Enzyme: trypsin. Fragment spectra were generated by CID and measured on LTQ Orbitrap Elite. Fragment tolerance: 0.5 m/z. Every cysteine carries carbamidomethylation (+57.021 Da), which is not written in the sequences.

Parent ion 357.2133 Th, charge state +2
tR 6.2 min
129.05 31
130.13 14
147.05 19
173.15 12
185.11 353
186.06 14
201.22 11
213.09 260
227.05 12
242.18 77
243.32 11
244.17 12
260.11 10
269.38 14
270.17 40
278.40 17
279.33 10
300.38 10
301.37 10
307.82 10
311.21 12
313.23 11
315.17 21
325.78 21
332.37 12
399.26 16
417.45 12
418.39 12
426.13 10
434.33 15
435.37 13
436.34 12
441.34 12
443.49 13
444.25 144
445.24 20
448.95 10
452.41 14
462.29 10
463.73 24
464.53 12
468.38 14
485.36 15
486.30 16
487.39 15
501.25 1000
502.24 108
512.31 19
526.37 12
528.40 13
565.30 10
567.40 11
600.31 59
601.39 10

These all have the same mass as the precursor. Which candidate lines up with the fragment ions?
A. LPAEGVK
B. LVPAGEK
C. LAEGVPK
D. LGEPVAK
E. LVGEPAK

LVGEPAK (E). In terms of matched b and y ions, the counts are 5 for A, 6 for B, 6 for C, 4 for D and 10 for E.

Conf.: secure
Fragment matches:
mz,ion
129.05,y(1)-H2O
185.11,a(2)
213.09,b(2)
242.18,a(3)
270.17,b(3)
315.17,y(3)
444.25,y(4)
445.24,y(4) 13C
501.25,y(5)
502.24,y(5) 13C
600.31,y(6)
601.39,y(6) 13C